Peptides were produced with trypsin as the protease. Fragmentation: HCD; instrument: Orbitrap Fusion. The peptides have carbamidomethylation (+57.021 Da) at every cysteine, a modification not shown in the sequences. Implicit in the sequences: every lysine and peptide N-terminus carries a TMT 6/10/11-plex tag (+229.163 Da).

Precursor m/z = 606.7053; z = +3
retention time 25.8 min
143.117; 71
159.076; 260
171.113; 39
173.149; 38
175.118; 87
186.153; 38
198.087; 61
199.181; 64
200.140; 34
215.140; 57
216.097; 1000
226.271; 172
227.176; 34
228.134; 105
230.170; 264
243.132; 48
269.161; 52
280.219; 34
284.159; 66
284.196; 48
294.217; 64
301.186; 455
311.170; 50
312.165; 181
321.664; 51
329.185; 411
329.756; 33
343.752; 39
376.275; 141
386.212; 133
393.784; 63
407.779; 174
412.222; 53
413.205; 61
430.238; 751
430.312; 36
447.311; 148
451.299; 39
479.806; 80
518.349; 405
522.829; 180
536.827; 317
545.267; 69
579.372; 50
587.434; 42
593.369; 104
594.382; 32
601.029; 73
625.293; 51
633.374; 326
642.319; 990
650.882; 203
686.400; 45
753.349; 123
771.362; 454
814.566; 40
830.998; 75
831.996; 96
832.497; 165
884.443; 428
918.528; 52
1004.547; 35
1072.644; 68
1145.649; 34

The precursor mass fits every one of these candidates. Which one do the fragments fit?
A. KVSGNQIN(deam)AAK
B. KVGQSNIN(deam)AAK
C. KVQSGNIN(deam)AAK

C fits best. Tally of matched b and y ions: 12 for A, 13 for B and 15 for C.

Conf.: high, 99%
Interpreted peaks: 230.170: cleaved tag; 294.217: b1^2; 343.752: b2^2; 376.275: y1; 407.779: b3^2; 447.311: y2; 451.299: b4^2; 479.806: b5^2; 518.349: y3; 536.827: b6^2; 593.369: b7^2; 601.029: precursor-NH3^3; 633.374: y4; 650.882: b8^2; 686.400: b9^2; 1004.547: y8; 1072.644: b6